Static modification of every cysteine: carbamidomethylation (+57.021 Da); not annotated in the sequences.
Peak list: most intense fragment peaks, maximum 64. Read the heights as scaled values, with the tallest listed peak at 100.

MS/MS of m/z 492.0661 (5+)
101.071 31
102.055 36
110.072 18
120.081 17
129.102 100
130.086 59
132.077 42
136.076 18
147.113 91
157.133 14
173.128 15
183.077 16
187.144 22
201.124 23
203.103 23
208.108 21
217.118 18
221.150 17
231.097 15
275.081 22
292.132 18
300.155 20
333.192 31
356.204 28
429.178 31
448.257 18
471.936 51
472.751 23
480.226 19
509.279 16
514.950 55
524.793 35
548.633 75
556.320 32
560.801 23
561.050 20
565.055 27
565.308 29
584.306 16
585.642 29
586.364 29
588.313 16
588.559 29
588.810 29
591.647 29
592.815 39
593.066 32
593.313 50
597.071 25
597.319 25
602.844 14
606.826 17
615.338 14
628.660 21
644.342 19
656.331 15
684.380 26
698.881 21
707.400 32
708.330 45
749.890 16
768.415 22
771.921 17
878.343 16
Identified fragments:
147.113 → y1
615.338 → y11^2
448.257 → y12^3
707.400 → y13^2
471.936 → y13^3
771.921 → y14^2
514.950 → y14^3
548.633 → y15^3
591.647 → y16^3
356.204 → b3
556.320 → b5
684.380 → b6
129.102 → y1-H2O
130.086 → y1-NH3
606.826 → y11-NH3^2
698.881 → y13-NH3^2
183.077 → b2-NH3
101.071 → Q immonium
102.055 → E immonium
Top hit: AQRLSQETEALGRSQGRLEAQK [90%]
Modifications: none | Chemical formula: C100H174N36O36 | Precursor mass error: +2.0 ppm | Explained intensity: 41% | Bond coverage: 9 of 21 | Taxon: Homo sapiens | Measured neutral mass: 2455.294 Da

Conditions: The material is from Homo sapiens. Sample details: method: Q Exactive, LC-MS/MS. The proteins underwent trypsin digestion. The data were collected using HCD fragmentation.